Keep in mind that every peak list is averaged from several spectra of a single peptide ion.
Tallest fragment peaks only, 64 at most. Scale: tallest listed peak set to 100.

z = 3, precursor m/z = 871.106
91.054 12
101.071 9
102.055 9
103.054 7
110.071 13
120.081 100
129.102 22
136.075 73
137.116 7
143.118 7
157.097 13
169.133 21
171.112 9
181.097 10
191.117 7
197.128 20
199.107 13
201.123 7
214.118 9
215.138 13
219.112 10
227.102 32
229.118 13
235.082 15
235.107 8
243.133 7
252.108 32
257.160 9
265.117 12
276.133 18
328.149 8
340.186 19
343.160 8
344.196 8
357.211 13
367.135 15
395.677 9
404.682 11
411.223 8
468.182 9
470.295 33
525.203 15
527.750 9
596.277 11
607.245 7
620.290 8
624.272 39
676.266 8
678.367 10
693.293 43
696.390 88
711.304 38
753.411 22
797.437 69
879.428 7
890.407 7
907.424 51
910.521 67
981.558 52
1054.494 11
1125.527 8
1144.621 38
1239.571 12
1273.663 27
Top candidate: NHDTGVSPVFAGGVEYAITPEIATR[+10.0083], confident
Modifications: a heavy SILAC label on R25 | Elemental formula: C109[13C]6H177N27[15N]4O38 | Intensity explained: 92%
Matched peaks:
ion	m/z
y(3)	357.211
y(4)	470.295
y(6)	696.390
y(7)	797.437
y(8)	910.521
y(9)	981.558
y(10)	1144.621
y(11)	1273.663
b(2)	252.108
b(3)	367.135
b(4)	468.182
b(5)	525.203
b(6)	624.272
b(7)	711.304
b(8)^2	404.682
b(9)	907.424
b(10)	1054.494
b(10)^2	527.750
b(11)	1125.527
b(13)	1239.571
b(13)^2	620.290
y(3)-17	340.186
b(2)-17	235.082
b(6)-17	607.245
b(7)-18	693.293
b(8)-18^2	395.677
a(6)	596.277
a(9)	879.428
int(GV-28)	129.102
int(GV)	157.097
int(PV-28)	169.133
int(TP-28)	171.112
int(TP-18)	181.097
int(FA-28)	191.117
int(PV)	197.128
int(TP)	199.107
int(VE-28)	201.123
int(GGV)	214.118
int(IT)	215.138
int(FA)	219.112
int(PE)	227.102
int(VE)	229.118
int(YA)	235.107
int(EI)	243.133
int(FAG)	276.133
int(TPE)	328.149
int(GGVE)	343.160
int(PVF)	344.196
int(PEIA)	411.223
Imm-E	102.055
Imm-H	110.071
Imm-F	120.081
Imm-Y	136.075

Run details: The sample analysed here came from Escherichia coli. Fragmented using HCD.